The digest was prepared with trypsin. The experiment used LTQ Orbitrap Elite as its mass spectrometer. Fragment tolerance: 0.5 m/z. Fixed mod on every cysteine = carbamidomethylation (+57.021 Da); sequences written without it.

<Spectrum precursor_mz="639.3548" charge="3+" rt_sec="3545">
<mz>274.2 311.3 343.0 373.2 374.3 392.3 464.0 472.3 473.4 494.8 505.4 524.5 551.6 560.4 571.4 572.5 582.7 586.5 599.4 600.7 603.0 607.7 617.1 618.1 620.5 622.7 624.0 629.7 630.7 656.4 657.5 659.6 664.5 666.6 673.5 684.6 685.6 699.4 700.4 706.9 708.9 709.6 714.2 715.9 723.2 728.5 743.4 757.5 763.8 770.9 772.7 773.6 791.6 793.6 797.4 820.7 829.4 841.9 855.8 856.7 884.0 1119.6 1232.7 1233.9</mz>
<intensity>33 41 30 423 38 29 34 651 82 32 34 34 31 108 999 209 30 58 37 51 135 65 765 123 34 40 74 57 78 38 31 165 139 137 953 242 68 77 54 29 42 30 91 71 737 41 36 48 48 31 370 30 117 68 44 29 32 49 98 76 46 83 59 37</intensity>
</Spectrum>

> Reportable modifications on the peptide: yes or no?
No, none to report.

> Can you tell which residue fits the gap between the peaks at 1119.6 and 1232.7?
For a gap of 113.1, the match is leucine or isoleucine (L/I), with residue mass 113.1.

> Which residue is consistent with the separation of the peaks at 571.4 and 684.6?
A residue mass of 113.1, that of leucine or isoleucine (L/I), matches the observed gap of 113.2.

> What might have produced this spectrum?
LTDRLEFDELLVVPTR - 0.99

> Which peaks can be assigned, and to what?
373.2 -> y3 | 374.3 -> y3 iso1 | 464.0 -> y8^2+ | 472.3 -> y4 | 473.4 -> y4 iso1 | 560.4 -> b9^2+ | 571.4 -> y5 | 572.5 -> y5 iso1 | 599.4 -> b5 | 617.1 -> b10^2+ | 659.6 -> y11^2+ | 664.5 -> b11-H2O^2+ | 673.5 -> b11^2+ | 684.6 -> y6 | 685.6 -> y6 iso1 | 714.2 -> b12-H2O^2+ | 715.9 -> y12^2+ | 723.2 -> b12^2+ | 728.5 -> b6 | 772.7 -> b13^2+ | 1119.6 -> b9 | 1232.7 -> b10 | 1233.9 -> b10 iso1